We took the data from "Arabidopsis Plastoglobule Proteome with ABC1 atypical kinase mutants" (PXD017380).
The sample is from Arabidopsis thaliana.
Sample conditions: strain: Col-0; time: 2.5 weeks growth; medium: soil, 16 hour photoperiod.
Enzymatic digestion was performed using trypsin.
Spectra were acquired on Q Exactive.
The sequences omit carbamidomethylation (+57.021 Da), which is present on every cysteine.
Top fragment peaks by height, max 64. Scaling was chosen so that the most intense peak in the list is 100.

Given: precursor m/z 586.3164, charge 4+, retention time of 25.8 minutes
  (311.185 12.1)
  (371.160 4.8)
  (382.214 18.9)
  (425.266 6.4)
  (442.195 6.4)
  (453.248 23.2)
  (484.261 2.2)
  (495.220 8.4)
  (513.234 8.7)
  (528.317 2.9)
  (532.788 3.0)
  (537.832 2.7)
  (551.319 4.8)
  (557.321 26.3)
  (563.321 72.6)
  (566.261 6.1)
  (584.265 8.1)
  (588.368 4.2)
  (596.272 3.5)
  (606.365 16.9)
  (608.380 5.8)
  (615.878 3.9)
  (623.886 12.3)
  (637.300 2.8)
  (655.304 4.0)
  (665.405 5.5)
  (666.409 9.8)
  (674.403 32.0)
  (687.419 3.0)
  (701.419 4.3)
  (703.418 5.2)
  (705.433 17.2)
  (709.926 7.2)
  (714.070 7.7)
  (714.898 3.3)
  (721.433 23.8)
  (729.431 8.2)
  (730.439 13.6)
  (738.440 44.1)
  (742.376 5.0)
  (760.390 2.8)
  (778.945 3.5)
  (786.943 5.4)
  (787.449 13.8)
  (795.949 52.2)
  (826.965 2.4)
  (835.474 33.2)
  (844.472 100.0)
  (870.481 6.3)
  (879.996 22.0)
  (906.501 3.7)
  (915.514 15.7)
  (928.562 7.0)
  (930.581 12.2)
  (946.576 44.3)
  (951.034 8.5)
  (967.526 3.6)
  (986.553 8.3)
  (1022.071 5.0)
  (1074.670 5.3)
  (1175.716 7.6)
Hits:
1) DSPAAAAAPDGATATKPKP(+15.99)PPIGPK, probability 0.45
2) DSPAAAAAPDGATATKP(+15.99)KPPPIGPK, probability 0.15
The fragments leave the site open.
Marked peaks for the leading candidate:
371.160: b4
425.266: y8(2+)
442.195: b5
453.248: internal-PAAAAA
495.220: b6-H2O
513.234: b6
563.321: y17(3+)
566.261: b7-H2O
584.265: b7
588.368: y11(2+)
608.380: y6
623.886: y12(2+)
637.300: b8-H2O
655.304: b8
665.405: y13-H2O(2+)
674.403: y13(2+)
701.419: y14-NH3(2+)
709.926: y14(2+)
714.070: y23(3+)
721.433: y7
729.431: y15-H2O(2+)
738.440: y15(2+)
786.943: y16-H2O(2+)
795.949: y16(2+)
835.474: y17-H2O(2+)
844.472: y17(2+)
879.996: y18(2+)
906.501: y19-H2O(2+)
915.514: y19(2+)
946.576: y9
951.034: y20(2+)
986.553: y21(2+)
1022.071: y22(2+)
1074.670: y10
1175.716: y11